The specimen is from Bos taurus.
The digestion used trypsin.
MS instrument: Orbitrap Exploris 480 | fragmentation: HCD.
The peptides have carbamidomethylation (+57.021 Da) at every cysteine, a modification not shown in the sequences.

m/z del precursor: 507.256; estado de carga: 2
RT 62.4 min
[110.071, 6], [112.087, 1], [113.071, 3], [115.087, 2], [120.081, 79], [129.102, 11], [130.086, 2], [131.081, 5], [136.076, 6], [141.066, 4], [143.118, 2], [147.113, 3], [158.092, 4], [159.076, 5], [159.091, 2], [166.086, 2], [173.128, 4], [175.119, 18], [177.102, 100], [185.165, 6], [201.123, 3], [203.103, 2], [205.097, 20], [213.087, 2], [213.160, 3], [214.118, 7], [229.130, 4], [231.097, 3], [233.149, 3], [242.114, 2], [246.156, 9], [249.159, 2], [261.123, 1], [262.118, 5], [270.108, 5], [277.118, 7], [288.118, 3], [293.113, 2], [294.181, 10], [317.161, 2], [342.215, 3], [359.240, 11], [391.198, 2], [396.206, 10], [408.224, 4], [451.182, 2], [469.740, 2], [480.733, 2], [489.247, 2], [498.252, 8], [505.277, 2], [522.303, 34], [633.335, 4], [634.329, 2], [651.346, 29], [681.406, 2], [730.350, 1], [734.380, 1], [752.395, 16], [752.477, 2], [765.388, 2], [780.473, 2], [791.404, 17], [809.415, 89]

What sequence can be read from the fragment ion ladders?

The precursor appears at m/z 507.256 with charge 2+; its neutral mass is 1012.497 Da.

Start at 19.018 (water plus a proton) and follow the y series from the C-terminus:
y1 175.119: +156.101 = R
y2 246.156: +71.037 = A
y3 359.240: +113.084 = L/I
y4 522.303: +163.063 = Y
y5 651.346: +129.043 = E
y6 752.395: +101.049 = T
y7 809.415: +57.020 = G
Difference between MH+ and the last y ion: 204.09 = a gap (could be F + G, in either order)

b series | from N-terminus | start H+ (1.007):
b2 205.097: +204.090 = a gap (could be F + G, in either order)
b3 262.118: +57.021 = G

These steps get as far as <204.090>GTEYLAR, leaving the gaps open. I and L are not distinguished.

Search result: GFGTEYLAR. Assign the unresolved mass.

- GF: calculated 204.090, observed 204.090
Whole peptide: calculated 1012.498 Da, measured 1012.497.

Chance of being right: 99%
Peak labels: 175.119 y1, 246.156 y2, 359.240 y3, 522.303 y4, 651.346 y5, 752.395 y6, 809.415 y7, 205.097 b2, 262.118 b3, 158.092 y1-NH3, 229.130 y2-NH3, 342.215 y3-NH3, 505.277 y4-NH3, 633.335 y5-H2O, 734.380 y6-H2O, 791.404 y7-H2O, 396.206 y7-H2O++, 469.740 y8-H2O++, 177.102 a2, 498.252 p-H2O++, 131.081 internal GT-CO, 141.066 internal GT-H2O, 159.076 internal GT, 203.103 internal TE-CO, 213.087 internal TE-H2O, 231.097 internal TE, 270.108 internal GTE-H2O, 288.118 internal GTE, 293.113 internal EY, 451.182 internal GTEY, 112.087 immonium R-NH3, 120.081 immonium F, 136.076 immonium Y